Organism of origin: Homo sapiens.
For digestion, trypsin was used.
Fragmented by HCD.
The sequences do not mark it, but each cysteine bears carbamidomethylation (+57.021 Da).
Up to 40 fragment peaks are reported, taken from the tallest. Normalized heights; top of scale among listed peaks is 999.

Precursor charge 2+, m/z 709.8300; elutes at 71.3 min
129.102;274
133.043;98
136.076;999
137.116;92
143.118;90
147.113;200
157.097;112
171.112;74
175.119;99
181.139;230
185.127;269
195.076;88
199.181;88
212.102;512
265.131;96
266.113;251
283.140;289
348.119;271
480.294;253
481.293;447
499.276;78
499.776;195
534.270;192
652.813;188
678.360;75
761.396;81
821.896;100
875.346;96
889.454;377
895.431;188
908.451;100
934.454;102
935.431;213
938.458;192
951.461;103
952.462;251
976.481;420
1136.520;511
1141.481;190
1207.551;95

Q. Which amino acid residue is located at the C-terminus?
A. Lysine, symbol K.

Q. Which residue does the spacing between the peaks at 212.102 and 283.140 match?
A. For a gap of 71.038, the match is alanine (A), with residue mass 71.037.

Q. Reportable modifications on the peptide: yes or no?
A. No.

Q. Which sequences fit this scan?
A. {"NPACSGANICQVK": "99%"}

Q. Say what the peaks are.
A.
mz,ion
147.113,y1
534.270,y4
761.396,y6
889.454,y8
976.481,y9
1136.520,y10
1207.551,y11
652.813,y12^2
212.102,b2
283.140,b3
129.102,y1-H2O
195.076,b2-NH3
265.131,b3-H2O
266.113,b3-NH3
133.043,Imm-C(cam)

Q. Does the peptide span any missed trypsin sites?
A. No.

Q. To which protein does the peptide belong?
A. Cation-independent mannose-6-phosphate receptor (IGF2R, P11717), residues 2185 to 2197.

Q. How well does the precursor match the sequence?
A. The mass error is +0.9 ppm, as the calculated m/z is 709.8294.